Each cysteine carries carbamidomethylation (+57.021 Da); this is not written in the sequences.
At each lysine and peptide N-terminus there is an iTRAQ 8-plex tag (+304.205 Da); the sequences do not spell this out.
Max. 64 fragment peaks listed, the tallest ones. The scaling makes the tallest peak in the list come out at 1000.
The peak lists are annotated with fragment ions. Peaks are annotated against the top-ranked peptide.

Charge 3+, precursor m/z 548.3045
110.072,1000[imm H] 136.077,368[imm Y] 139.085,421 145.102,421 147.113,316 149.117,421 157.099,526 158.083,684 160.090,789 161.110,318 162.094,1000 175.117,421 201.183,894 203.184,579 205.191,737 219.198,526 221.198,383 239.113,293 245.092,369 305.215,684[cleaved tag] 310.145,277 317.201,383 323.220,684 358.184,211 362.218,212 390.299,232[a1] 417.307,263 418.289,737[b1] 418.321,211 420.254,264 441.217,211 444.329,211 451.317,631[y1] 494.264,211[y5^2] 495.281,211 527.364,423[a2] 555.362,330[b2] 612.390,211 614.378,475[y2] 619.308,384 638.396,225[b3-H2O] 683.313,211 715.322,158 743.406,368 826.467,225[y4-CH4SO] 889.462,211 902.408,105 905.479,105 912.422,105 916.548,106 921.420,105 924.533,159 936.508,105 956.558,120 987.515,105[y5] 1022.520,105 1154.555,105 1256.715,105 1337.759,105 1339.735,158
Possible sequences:
  IHTPM[Oxidation]EYK | 0.98
Modified residues: oxidation on M5
Elemental formula: C60[13C]14H119N17[15N]2O20S
Precursor mass error: -5.7 ppm
Share of listed intensity explained: 27%
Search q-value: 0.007
Source protein: Isocitrate dehydrogenase [NAD] subunit, mitochondrial (IDH3B, A0ABI7Z059)
Protein's organism: Felis catus
Precursor neutral mass: 1641.892 Da
Residues the ladder does not order: P4-E6

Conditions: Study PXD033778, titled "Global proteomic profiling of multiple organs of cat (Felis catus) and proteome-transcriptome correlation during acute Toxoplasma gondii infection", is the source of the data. The sample analysed here came from Felis catus. Sample details: time: 7 days post-infection. Digestion enzyme: trypsin. The instrument used was TripleTOF 5600.